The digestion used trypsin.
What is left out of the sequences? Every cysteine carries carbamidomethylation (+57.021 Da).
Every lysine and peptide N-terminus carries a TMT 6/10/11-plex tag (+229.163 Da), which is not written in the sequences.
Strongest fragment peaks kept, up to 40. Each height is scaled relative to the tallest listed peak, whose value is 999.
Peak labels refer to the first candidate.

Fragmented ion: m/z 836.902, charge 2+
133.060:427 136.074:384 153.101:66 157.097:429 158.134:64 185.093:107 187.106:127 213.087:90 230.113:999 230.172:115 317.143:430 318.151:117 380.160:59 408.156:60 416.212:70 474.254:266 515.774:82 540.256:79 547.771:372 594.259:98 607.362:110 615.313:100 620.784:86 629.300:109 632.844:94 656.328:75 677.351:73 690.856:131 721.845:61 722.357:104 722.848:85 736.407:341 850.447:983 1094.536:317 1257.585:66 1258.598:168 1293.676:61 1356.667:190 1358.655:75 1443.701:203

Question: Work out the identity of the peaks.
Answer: 133.060: y1 | 136.074: immonium Y | 157.097: internal SP-CO | 185.093: internal SP | 187.106: internal VS | 213.087: y2-NH3 | 230.113: y2 | 317.143: y3 | 408.156: internal PM[Oxidation]Y | 416.212: y4 | 594.259: internal PM[Oxidation]YVS | 607.362: b3 | 736.407: b4 | 850.447: b5 | 1094.536: b7 | 1257.585: b8 | 1356.667: b9 | 1443.701: b10

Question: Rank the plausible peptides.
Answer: TLYENPM[Oxidation]YVSPN [99%]

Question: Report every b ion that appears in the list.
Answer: b3, b4, b5, b7, b8, b9 and b10.

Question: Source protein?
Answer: Brix domain-containing protein (HaLaN_17609, A0A699ZEB5, Haematococcus lacustris), residues 254 to 265.

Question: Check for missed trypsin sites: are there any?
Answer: Missed sites: 0.